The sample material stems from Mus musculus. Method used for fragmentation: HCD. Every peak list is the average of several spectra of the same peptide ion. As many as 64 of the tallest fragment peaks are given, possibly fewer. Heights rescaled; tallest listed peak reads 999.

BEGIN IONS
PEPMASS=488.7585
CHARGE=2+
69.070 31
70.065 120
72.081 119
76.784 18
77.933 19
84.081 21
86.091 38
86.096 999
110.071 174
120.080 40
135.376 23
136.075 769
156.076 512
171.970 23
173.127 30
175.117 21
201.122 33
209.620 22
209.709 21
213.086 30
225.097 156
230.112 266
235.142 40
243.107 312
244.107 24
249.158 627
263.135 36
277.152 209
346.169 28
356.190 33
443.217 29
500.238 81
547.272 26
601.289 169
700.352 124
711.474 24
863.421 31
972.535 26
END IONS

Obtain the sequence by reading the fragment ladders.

Neutral mass 975.502 Da (precursor m/z 488.7585, 2+).

The y ions, taken from the C-terminus, build up from water plus a proton (19.018):
y1 156.076: +137.058 = H
y2 243.107: +87.031 = S
y3 356.190: +113.083 = L/I
y4 443.217: +87.027 = S
y5 500.238: +57.021 = G
y6 601.289: +101.051 = T
y7 700.352: +99.063 = V
y8 863.421: +163.069 = Y
Remainder from the last y ion to MH+: 113.09 = L/I

The match is IYVTGSLSH (calculated mass 975.503 Da). The ladders do not distinguish L from I.

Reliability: 99%
Ion assignments: imm(L/I) = 86.096, imm(Y) = 136.075, a(2) = 249.158, y(1) = 156.076, y(2) = 243.107, b(2) = 277.152, imm(H) = 110.071, y(6) = 601.289, y(2)-18 = 225.097, y(7) = 700.352, imm(V) = 72.081, y(5) = 500.238, YV-28 internal = 235.142, YV internal = 263.135, y(3) = 356.190, VT internal = 201.122, y(8) = 863.421, VT-28 internal = 173.127, y(4) = 443.217, y(2) 13C = 244.107